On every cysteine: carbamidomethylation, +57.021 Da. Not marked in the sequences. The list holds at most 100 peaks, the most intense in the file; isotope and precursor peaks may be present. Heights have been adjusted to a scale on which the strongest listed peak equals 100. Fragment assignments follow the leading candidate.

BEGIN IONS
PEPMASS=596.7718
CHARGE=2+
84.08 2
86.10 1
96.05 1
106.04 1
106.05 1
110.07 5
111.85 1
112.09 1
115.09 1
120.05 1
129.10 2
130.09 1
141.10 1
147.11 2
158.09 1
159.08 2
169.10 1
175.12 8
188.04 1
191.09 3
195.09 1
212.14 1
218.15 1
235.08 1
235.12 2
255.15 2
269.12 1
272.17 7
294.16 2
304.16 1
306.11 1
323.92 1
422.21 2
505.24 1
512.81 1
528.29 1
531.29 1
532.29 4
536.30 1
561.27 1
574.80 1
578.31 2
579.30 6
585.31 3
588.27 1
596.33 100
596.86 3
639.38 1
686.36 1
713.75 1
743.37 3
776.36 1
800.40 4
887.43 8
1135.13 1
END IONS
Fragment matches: 175.12: y1; 272.17: y2; 528.29: y5; 585.31: y6; 686.36: y7; 743.37: y8; 800.40: y9; 887.43: y10; 159.08: b2; 306.11: b3; 158.09: y1-NH3; 255.15: y2-NH3; 235.08: internal-M[Oxidation]S; 112.09: immonium R-NH3
Rank 1: TGM[Oxidation]SGGTGGAQPR
Match probability: 99%
PTMs: oxidation on M3 | Chemical formula: C45H77N17O19S | Calculated mass: 1191.5302 Da | Error: -1.0 ppm | Cleavages seen: 9 of 12 | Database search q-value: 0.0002 | Species: Streptomyces rimosus | Precursor neutral mass: 1191.529 Da

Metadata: Sampled organism(s): Streptomyces rimosus subsp. rimosus. Glass-bead lysis in ammonium bicarbonate, trifluoroethanol, DTT/iodoacetamide, trypsin digestion, SepPak cleanup; nanoLC C18 67 min gradient on Q Exactive Plus, data-dependent top 10 HCD; MaxQuant label-free quantification. Sample details: material: cells. The peptides result from digestion with trypsin. Note that fragments of known charge are reported as if singly charged.